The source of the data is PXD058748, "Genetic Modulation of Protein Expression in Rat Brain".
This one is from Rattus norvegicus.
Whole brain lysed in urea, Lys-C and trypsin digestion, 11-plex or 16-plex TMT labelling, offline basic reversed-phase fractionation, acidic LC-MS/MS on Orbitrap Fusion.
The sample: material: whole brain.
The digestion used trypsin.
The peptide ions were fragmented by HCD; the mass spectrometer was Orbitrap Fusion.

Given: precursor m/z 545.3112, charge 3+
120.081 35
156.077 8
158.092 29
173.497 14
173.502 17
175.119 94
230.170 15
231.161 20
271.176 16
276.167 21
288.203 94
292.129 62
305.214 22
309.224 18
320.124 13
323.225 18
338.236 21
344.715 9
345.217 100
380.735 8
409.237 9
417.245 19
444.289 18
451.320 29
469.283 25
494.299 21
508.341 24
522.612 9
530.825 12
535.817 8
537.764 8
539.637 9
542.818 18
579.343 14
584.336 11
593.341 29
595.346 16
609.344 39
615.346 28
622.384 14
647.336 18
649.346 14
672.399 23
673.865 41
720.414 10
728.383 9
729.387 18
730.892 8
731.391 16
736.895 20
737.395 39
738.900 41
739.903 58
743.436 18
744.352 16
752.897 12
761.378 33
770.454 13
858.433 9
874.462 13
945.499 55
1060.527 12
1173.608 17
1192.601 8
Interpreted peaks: 158.092 is y1-17, 175.119 is y1, 231.161 is b1(2+), 271.176 is y2-17, 288.203 is y2, 305.214 is intact tag, 345.217 is b3(2+), 380.735 is b4(2+), 417.245 is y3, 494.299 is b6(2+), 535.817 is b7-18(2+), 539.637 is precursor-17(3+), 609.344 is b8(2+), 647.336 is y5, 672.399 is b3-17, 673.865 is b9(2+), 743.436 is b4-17, 744.352 is y6-17, 761.378 is y6, 874.462 is y7, 945.499 is y8, 1060.527 is y9, 1173.608 is y10
Call: (tmtpro)-RIDALNTEELR
Confidence: 99%
Modifications: a TMTpro tag on the N-terminus
Molecular formula: C63[13C]7H121N19[15N]2O23
Monoisotopic mass: 1632.9120 Da
Intensity explained: 48%
Bond coverage: 9 of 10
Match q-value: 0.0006
Neutral mass: 1632.912 Da
Order not fixed by the main ion series: T7-E8